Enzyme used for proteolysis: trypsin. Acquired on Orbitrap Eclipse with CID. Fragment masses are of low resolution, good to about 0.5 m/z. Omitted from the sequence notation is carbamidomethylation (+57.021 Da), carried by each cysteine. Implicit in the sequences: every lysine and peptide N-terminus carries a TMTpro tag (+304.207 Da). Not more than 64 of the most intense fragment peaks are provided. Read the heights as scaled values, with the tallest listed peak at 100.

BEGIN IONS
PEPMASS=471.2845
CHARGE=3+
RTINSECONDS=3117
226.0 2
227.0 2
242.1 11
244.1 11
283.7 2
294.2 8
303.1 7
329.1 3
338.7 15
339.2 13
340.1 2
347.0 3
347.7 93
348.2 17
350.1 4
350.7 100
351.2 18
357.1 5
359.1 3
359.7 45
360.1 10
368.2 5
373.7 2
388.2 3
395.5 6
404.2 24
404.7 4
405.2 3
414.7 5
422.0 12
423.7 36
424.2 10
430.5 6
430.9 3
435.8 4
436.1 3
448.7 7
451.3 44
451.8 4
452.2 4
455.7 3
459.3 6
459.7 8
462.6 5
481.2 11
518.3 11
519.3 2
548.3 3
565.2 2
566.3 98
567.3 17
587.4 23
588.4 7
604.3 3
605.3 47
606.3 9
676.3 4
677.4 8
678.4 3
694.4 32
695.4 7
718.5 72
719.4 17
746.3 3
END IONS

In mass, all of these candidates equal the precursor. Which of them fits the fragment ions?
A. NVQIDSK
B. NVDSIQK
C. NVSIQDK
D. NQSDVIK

Best fit: C

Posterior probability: 99%
Ions assigned: 347.7 y3++, 350.7 b4-H2O++, 359.7 b4++, 404.2 y4++, 423.7 b5++, 451.3 y1, 481.2 b6++, 518.3 b2, 519.3 b2 isotope, 548.3 y2-H2O, 566.3 y2, 567.3 y2 isotope, 587.4 b3-H2O, 605.3 b3, 606.3 b3 isotope, 676.3 y3-H2O, 677.4 y3-NH3, 678.4 y3-NH3 isotope, 694.4 y3, 695.4 y3 isotope, 718.5 b4, 719.4 b4 isotope